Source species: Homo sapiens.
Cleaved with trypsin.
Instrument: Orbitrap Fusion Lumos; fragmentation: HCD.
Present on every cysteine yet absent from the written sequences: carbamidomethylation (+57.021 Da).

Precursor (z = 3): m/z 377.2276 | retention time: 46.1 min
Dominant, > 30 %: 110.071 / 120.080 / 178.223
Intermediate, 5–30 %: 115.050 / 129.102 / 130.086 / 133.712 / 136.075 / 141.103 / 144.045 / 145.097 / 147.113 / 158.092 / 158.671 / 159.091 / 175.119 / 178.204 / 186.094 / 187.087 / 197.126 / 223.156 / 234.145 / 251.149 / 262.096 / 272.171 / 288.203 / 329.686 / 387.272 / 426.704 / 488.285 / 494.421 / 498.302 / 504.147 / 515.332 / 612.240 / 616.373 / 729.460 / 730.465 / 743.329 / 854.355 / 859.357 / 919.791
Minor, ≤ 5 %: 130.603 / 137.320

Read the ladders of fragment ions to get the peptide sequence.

The precursor has m/z 377.2276 and charge 3+, which gives a neutral mass of 1128.661 Da.

y ions read from the C-terminal end; the starting point is water plus a proton (19.018):
y1 175.119: +156.101 = R
y2 288.203: +113.084 = L/I
y3 387.272: +99.069 = V
y4 515.332: +128.060 = Q
y5 616.373: +101.041 = T
y6 729.460: +113.087 = L/I
From: last y ion; to: whole peptide (MH+); difference: 400.21 = a gap, left open

These steps get as far as [400.21]LTQVLR, leaving the gaps open. L stands for leucine or isoleucine, which have the same mass.

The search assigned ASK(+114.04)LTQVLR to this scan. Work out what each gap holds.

- ASK(+114.04): calculated 400.207, observed 400.21
Calculated mass 1128.662 Da; observed 1128.661 Da.

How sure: high, 99%
Peaks accounted for:
y3	387.272
y1	175.119
y2	288.203
y4	515.332
y4-NH3	498.302
y5	616.373
y6	729.460
y1-NH3	158.092